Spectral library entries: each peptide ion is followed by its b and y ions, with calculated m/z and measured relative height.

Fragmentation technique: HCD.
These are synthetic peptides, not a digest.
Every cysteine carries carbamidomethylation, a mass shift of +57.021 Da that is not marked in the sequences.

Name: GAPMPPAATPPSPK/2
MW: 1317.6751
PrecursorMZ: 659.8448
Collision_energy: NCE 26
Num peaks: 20
147.113 5 y1
226.119 115 b3
244.166 13 y2
357.159 53 b4
433.243 20 y9^2+
454.212 20 b5
481.769 999 y10^2+
525.303 42 y5
547.289 12 y11^2+
595.816 145 y12^2+
626.351 16 y6
631.334 5 y13^2+
693.339 5 b8
697.388 5 y7
768.425 7 y8
794.387 11 b9
865.478 80 y9
962.531 428 y10
1093.571 30 y11
1190.624 6 y12

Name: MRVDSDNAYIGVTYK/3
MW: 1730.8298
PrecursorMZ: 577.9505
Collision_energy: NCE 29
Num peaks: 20
147.113 69 y1
288.149 36 b2
310.176 161 y2
340.703 43 y6^2+
352.655 38 b6^2+
409.677 153 b7^2+
411.224 198 y3
445.195 168 b8^2+
502.244 101 b4
510.292 65 y4
526.727 12 b9^2+
567.314 999 y5
589.276 50 b5
680.398 876 y6
704.303 309 b6
818.346 526 b7
843.461 474 y7
889.383 795 b8
914.498 73 y8
1052.447 296 b9

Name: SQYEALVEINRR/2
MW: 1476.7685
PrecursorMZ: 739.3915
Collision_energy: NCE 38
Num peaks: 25
175.119 376 y1
216.098 999 b2
331.220 35 y2
379.161 183 b3
393.733 42 y6^2+
445.263 24 y3
450.275 56 y7^2+
485.793 266 y8^2+
508.204 87 b4
550.315 62 y9^2+
558.347 90 y4
579.241 81 b5
631.846 157 y10^2+
687.390 106 y5
692.325 40 b6
695.875 42 y11^2+
786.458 100 y6
791.393 15 b7
899.542 76 y7
920.436 7 b8
970.579 93 y8
1033.520 6 b9
1099.622 57 y9
1262.685 56 y10
1303.664 33 b11

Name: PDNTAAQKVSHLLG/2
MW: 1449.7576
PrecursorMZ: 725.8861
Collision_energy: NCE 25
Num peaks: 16
213.087 58 b2
327.130 54 b3
499.215 62 b5
526.298 82 y5
570.252 53 b6
575.286 213 b11^2+
619.846 116 y12^2+
631.828 841 b12^2+
688.370 999 b13^2+
753.462 77 y7
881.520 65 y8
925.474 87 b9
952.557 96 y9
1012.506 76 b10
1023.595 73 y10
1149.565 81 b11

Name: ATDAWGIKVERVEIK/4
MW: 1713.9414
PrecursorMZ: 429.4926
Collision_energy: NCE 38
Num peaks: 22
147.113 999 y1
173.092 256 b2
260.197 569 y2
288.119 140 b3
389.239 46 y3
390.912 35 y10^3+
436.764 80 y7^2+
452.938 26 y11^3+
488.308 49 y4
500.811 442 y8^2+
557.353 123 y9^2+
585.864 547 y10^2+
614.328 57 b11^2+
644.409 150 y5
678.904 244 y11^2+
714.422 106 y12^2+
771.936 54 y13^2+
773.452 377 y6
872.520 870 y7
1000.615 499 y8
1113.699 40 y9
1170.720 144 y10

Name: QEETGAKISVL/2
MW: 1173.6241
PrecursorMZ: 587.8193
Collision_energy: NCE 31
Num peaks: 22
132.102 999 y1
231.170 524 y2
258.108 607 b2
318.202 74 y3
372.680 26 b7^2+
387.151 255 b3
394.747 21 y8^2+
431.286 55 y4
472.738 61 b9^2+
488.199 74 b4
522.272 128 b10^2+
559.381 315 y5
616.257 225 b6
630.419 144 y6
687.440 565 y7
744.352 79 b7
788.488 565 y8
857.436 130 b8
917.530 513 y9
944.468 134 b9
1043.537 46 b10
1046.573 173 y10